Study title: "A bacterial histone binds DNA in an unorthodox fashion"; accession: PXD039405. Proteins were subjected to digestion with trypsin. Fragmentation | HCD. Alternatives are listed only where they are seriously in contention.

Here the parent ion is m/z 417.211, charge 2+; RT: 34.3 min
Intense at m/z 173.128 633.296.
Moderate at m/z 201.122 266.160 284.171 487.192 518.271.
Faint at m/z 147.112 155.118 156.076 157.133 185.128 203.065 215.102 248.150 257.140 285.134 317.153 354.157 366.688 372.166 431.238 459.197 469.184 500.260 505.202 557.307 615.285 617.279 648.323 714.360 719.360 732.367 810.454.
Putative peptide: TVDSFHK
P(correct): 99%
Mods: none
Chemical formula: C37H56N10O12
Explained intensity: 87%
Measured neutral mass: 832.407 Da
Fragment annotation: 147.112: y1 | 173.128: a2 | 201.122: b2 | 203.065: internal DS | 215.102: internal VD | 257.140: internal FH-CO | 266.160: y2-H2O | 284.171: y2 | 285.134: internal FH | 317.153: y5++ | 354.157: internal SFH-H2O | 366.688: y6++ | 372.166: internal SFH | 431.238: y3 | 487.192: internal DSFH | 500.260: y4-H2O | 518.271: y4 | 615.285: y5-H2O | 633.296: y5 | 714.360: y6-H2O | 732.367: y6